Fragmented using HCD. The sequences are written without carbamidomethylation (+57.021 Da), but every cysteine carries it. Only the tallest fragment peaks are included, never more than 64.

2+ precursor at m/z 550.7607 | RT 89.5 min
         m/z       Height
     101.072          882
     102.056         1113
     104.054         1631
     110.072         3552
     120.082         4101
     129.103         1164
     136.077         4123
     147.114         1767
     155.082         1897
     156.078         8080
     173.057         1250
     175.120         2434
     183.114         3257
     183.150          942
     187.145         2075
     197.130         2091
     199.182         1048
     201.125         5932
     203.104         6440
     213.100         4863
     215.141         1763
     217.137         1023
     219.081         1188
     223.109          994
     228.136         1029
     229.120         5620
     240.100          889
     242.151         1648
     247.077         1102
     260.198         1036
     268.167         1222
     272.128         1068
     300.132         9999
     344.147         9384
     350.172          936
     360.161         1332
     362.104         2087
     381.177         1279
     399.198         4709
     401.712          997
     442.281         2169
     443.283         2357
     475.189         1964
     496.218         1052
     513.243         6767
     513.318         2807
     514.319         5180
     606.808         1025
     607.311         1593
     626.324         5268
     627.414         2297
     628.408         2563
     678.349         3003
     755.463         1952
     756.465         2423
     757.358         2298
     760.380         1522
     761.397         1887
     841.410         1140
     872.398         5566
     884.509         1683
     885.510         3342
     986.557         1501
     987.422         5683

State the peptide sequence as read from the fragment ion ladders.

The 2+ precursor ion, m/z 550.7607, has neutral mass 1099.507 Da.

y series, read from the C-terminus, beginning at water plus a proton (19.018):
y1 156.078: +137.060 = H
y2 213.100: +57.022 = G
y3 300.132: +87.032 = S
y4 399.198: +99.066 = V
y5 513.243: +114.045 = N
y6 626.324: +113.081 = L/I
y8 872.398: +246.074 = perhaps D + M (order unknown)
y9 987.422: +115.024 = D
What is left from the last y ion to MH+: 113.09 = L/I

b ions in order from the N-terminus, measured from a proton (1.007):
b2 229.120: +228.113 = perhaps D + L/I, or E + V, or M + P (order unknown)
b3 344.147: +115.027 = D
b4 475.189: +131.042 = M

The matching sequence is IDDMLNVSGH, which has a calculated mass of 1099.497 Da. The masses do not tell L from I, so that choice is not read from the ladders.

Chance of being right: 99%
Peaks accounted for: 104.05 immonium M; 110.07 immonium H; 156.08 y1; 201.13 a2; 213.10 y2; 219.08 internal-DM-CO; 228.14 internal-LN; 229.12 b2; 247.08 internal-DM; 300.13 y3; 344.15 b3; 360.16 internal-DML; 362.10 internal-DDM; 399.20 y4; 475.19 b4; 496.22 y5-NH3; 513.24 y5; 626.32 y6; 872.40 y8; 987.42 y9